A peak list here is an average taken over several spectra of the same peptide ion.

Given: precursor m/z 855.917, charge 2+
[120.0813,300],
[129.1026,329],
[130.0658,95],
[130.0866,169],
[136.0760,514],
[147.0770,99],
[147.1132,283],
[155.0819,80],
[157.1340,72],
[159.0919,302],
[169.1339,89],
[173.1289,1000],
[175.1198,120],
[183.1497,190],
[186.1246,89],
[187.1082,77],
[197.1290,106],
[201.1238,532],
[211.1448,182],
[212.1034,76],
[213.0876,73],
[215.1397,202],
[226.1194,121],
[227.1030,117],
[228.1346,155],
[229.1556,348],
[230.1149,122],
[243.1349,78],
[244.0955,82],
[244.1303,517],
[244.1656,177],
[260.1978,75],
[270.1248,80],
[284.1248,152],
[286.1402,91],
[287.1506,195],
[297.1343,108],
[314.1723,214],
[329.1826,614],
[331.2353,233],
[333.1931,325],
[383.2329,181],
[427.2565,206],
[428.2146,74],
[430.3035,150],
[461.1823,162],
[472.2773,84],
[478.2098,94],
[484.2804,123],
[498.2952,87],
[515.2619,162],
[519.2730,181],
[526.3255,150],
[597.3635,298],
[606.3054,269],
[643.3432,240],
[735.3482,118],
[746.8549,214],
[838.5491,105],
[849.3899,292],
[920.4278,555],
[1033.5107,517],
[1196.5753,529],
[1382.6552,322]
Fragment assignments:
  147.11 y1+
  333.19 y2+
  519.27 y3+
  606.31 y4+
  735.35 y5+
  849.39 y6+
  920.43 y7+
  1033.51 y8+
  1196.58 y9+
  1382.66 y10+
  201.12 b2+
  329.18 b3+
  515.26 b4+
  129.10 y1-H2O+
  130.09 y1-NH3+
  746.85 y11-H2O++
  173.13 a2+
  228.13 int(VQ)
  244.10 int(NE)
  428.21 int(LANE)
  478.21 int(QWY)
  136.08 immonium Y
  159.09 immonium W
Best match: TVQWYLANESWWK
Estimated confidence: 99%
Runners-up: none found
PTMs: none; Molecular formula: C83H111N19O21; Monoisotopic mass: 1709.8202 Da; Matched intensity: 55%; Bond coverage: 11 of 12; Protein: dTDP-glucose 4,6-dehydratase 2 (rffG, P27830); Species: Escherichia coli; Stretches of unproven order: T1-V2

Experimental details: The biological source of the sample is Escherichia coli. Precursors were fragmented using HCD.